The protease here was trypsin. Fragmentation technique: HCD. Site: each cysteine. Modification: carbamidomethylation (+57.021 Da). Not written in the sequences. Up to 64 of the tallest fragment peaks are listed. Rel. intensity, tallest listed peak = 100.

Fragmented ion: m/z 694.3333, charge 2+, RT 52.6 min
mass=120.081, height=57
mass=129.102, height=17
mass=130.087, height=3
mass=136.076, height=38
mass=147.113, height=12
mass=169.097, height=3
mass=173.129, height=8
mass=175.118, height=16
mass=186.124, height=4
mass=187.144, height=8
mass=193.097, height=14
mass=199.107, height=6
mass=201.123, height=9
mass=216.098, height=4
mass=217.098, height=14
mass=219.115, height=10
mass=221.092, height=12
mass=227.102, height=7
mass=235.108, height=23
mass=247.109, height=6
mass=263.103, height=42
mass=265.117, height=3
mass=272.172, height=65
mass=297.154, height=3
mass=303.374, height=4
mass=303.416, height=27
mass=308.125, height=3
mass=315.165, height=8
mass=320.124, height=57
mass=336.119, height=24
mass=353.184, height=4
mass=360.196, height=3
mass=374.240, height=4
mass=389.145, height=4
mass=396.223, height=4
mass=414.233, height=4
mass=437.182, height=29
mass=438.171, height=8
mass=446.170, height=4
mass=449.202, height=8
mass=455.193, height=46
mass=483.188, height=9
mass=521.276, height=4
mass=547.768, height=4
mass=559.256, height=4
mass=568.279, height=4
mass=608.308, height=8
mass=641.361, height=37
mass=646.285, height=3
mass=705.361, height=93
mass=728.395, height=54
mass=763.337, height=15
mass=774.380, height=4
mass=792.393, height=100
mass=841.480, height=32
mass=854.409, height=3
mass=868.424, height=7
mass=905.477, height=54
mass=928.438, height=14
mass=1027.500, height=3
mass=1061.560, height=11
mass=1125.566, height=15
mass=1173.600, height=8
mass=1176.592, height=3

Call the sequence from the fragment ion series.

The neutral mass is 1386.652 Da for the 2+ precursor at m/z 694.3333.

y ladder from the C-terminus, baseline water + proton = 19.018:
y1 147.113: +128.095 = K
y3 374.240: +227.127 = perhaps A + R, or L/I + N, or Q + V (order unknown)
y4 521.276: +147.036 = M(+15.99)
y5 608.308: +87.032 = S
y6 705.361: +97.053 = P
y7 792.393: +87.032 = S
y8 905.477: +113.084 = L/I
y10 1125.566: +220.089 = perhaps G + Y (order unknown)
Taking the last y ion from MH+ leaves 262.09 = perhaps D + F, or M + M (order unknown)

The b-ion series, read from the N-terminus, with a start of 1.007 (one proton):
b2 263.103: +262.096 = perhaps D + F, or M + M (order unknown)
b3 320.124: +57.021 = G
b4 483.188: +163.064 = Y

Reading, N- to C-terminus: {262.096}GYLSPSM[+15.9949]{227.127}K (unresolved stretches are given as masses). I and L are not distinguished.

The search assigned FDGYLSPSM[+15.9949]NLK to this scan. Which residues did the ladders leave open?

262.096 Da is FD, whose residues add up to 262.095.
227.127 Da is NL, whose residues add up to 227.127.
The whole peptide comes to 1386.649 Da, against 1386.652 measured.

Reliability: very strong
Peak assignments: 120.081 Imm-F, 129.102 y(1)-H2O, 130.087 y(1)-NH3, 136.076 Imm-Y, 147.113 y(1), 173.129 internal-LS-CO, 193.097 internal-GY-CO, 201.123 internal-LS, 221.092 internal-GY, 235.108 a(2), 263.103 b(2), 320.124 b(3), 336.119 internal-DGY, 353.184 y(6)^2, 374.240 y(3), 446.170 internal-PSM[+15.9949]N, 449.202 internal-DGYL, 455.193 a(4), 483.188 b(4), 521.276 y(4), 559.256 internal-PSM[+15.9949]NL, 608.308 y(5), 641.361 y(6)-CH4SO, 705.361 y(6), 728.395 y(7)-CH4SO, 774.380 y(7)-H2O, 792.393 y(7), 841.480 y(8)-CH4SO, 905.477 y(8), 1061.560 y(10)-CH4SO, 1125.566 y(10), 1176.592 y(11)-CH4SO